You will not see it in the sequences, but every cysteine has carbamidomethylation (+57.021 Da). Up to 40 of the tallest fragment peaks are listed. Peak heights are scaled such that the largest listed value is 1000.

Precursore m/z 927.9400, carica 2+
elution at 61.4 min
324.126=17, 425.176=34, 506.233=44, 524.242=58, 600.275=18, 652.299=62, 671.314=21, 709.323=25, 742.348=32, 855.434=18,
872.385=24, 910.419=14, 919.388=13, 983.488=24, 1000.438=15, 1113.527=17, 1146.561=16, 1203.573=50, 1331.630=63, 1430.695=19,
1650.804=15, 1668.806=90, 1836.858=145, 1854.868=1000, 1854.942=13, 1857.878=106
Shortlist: {"ADHTVQGYQIAAYFDR": "secure, 99%"}
Modifications: none
Chemical formula: C83H119N23O26
Calculated monoisotopic mass: 1853.8697 Da
Precursor error: -2.3 ppm
Explained intensity: 85%
Bond coverage: 11 of 15
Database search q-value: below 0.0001
Source protein: Vitellogenin-2-like (LOC116055327, A0A8D0B0Y1)
Location: 1232-1247
Neutral mass: 1853.865 Da
Residues whose order the peaks leave open: A1-D2, Y13-R16
Peak labels:
324.126=17 b3, 425.176=34 b4, 506.233=44 b5-H2O, 524.242=58 b5, 600.275=18 y4, 652.299=62 b6, 671.314=21 y5, 709.323=25 b7, 742.348=32 y6, 855.434=18 y7,
872.385=24 b8, 910.419=14 n/a, 919.388=13 n/a, 983.488=24 y8, 1000.438=15 b9, 1113.527=17 b10, 1146.561=16 y9, 1203.573=50 y10, 1331.630=63 y11, 1430.695=19 y12,
1650.804=15 y14-H2O, 1668.806=90 y14, 1836.858=145 n/a, 1854.868=1000 p, 1854.942=13 n/a, 1857.878=106 n/a

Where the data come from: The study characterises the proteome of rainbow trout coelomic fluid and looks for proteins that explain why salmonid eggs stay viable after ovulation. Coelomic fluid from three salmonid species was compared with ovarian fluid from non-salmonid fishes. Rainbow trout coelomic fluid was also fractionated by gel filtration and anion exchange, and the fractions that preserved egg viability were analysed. Peptides were generated by digestion with trypsin. Instrument: timsTOF Pro.